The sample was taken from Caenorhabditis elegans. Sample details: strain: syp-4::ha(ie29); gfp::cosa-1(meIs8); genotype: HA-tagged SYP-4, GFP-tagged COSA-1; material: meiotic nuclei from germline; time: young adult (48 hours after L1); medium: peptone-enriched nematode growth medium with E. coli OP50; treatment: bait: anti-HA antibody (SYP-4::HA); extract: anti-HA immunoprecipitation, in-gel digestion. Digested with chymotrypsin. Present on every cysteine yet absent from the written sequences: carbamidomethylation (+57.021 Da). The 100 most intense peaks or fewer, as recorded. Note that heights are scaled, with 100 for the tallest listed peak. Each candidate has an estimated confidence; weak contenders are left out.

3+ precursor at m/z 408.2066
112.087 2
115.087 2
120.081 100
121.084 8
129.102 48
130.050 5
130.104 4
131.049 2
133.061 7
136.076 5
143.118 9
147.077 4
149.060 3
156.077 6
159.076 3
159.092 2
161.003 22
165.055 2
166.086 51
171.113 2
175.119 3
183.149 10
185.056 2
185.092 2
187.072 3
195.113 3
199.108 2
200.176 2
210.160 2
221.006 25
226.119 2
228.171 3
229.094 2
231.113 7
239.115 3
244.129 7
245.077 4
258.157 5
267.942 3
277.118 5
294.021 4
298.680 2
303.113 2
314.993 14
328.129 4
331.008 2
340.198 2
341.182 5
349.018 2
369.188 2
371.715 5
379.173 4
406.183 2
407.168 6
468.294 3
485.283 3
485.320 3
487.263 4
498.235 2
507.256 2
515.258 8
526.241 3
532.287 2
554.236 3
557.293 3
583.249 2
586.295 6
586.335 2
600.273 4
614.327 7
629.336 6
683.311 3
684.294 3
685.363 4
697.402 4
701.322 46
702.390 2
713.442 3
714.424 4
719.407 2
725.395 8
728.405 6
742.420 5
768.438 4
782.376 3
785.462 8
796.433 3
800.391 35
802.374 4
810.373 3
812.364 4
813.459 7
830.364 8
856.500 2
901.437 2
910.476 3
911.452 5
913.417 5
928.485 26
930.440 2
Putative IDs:
  KVTRQEADEF | very high
Modified residues: none | Formula: C52H83N15O19 | Precursor mass error: -0.8 ppm | Matched intensity: 37% | Cleavages seen: 6 of 9 | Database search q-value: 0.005 | Stretches of unproven order: K1-V2, T3-R4, Q5-E6
Fragment ions:
| m/z | ion |
|---|---|
| 166.086 | y1 |
| 228.171 | b2 |
| 485.320 | b4 |
| 742.420 | b6 |
| 371.715 | b6++ |
| 813.459 | b7 |
| 928.485 | b8 |
| 277.118 | y2-H2O |
| 210.160 | b2-H2O |
| 468.294 | b4-NH3 |
| 298.680 | b5-NH3++ |
| 725.395 | b6-NH3 |
| 796.433 | b7-NH3 |
| 910.476 | b8-H2O |
| 911.452 | b8-NH3 |
| 200.176 | a2 |
| 714.424 | a6 |
| 785.462 | a7 |
| 485.283 | int VTRQ |
| 515.258 | int TRQE |
| 112.087 | imm R-NH3 |
| 120.081 | imm F |
| 121.084 | imm F isotope |